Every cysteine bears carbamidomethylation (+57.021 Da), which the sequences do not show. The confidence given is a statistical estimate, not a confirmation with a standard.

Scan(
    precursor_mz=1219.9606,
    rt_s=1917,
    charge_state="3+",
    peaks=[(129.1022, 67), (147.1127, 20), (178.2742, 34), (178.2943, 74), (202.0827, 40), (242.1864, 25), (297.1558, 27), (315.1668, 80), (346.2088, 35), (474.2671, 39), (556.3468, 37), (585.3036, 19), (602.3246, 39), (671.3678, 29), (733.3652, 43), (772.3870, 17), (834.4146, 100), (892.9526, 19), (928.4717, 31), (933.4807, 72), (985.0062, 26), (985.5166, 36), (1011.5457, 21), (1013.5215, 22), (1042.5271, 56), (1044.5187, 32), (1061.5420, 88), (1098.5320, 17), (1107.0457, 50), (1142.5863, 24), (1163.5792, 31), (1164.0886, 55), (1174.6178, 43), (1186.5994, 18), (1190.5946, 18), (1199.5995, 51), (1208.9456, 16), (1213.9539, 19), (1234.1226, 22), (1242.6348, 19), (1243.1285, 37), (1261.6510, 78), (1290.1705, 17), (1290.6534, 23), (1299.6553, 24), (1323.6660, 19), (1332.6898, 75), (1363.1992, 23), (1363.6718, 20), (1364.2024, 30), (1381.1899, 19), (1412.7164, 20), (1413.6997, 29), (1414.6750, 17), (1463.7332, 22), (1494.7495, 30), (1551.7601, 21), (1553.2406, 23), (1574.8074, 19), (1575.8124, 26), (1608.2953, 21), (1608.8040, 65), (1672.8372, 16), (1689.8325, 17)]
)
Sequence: NSLKIDNLDVNRCIEALDELASLQVTMQQAQK
Posterior probability: 0.99
Modified residues: only the fixed ones
Chemical formula: C153H261N45O54S2
Theoretical neutral mass: 3656.8502 Da
Precursor error: +2.7 ppm
Share of listed intensity explained: 78%
Bonds covered: 22 of 31
Protein: PC4 and SFRS1-interacting protein (Psip1, Q99JF8)
Observed mass: 3656.860 Da
Assignments: 129.1022: y1-18 | 147.1127: y1 | 202.0827: b2 | 242.1864: LK internal | 297.1558: b3-18 | 315.1668: b3 | 346.2088: y3 | 474.2671: y4 | 556.3468: b5 | 585.3036: y5-17 | 602.3246: y5 | 671.3678: b6 | 733.3652: y6 | 834.4146: y7 | 892.9526: b15^2 | 928.4717: b16^2 | 933.4807: y8 | 985.0062: b17^2 | 985.5166: b17^2 M+1 | 1013.5215: b9 | 1042.5271: b18^2 | 1044.5187: y9-17 | 1061.5420: y9 | 1098.5320: b19-17^2 | 1107.0457: b19^2 | 1163.5792: b20^2 | 1164.0886: b20^2 M+1 | 1174.6178: y10 | 1190.5946: b21-17^2 | 1213.9539: p-18^3 | 1234.1226: b22-17^2 | 1242.6348: b22^2 | 1243.1285: b22^2 M+1 | 1261.6510: y11 | 1290.1705: b23-18^2 | 1290.6534: b23-17^2 | 1332.6898: y12 | 1363.1992: b24^2 | 1412.7164: b25^2 | 1551.7601: y27^2 | 1574.8074: y14 | 1575.8124: y14 M+1 | 1608.2953: y28^2 | 1608.8040: y28^2 M+1 | 1672.8372: y15-17 | 1689.8325: y15

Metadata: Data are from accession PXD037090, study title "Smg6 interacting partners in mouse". Sample organism: Mus musculus. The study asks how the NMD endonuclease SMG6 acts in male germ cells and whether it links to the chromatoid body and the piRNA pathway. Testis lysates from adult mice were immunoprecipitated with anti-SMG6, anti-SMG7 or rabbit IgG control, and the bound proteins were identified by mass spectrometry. The sample: material: chromatoid body from testis; genotype: control (Smg6 floxed, Ngn3-Cre negative); extract: DDX4 immunoprecipitation (chromatoid body isolation). Enzyme used for proteolysis: trypsin. Instrument = LTQ Orbitrap Elite; fragmentation = HCD.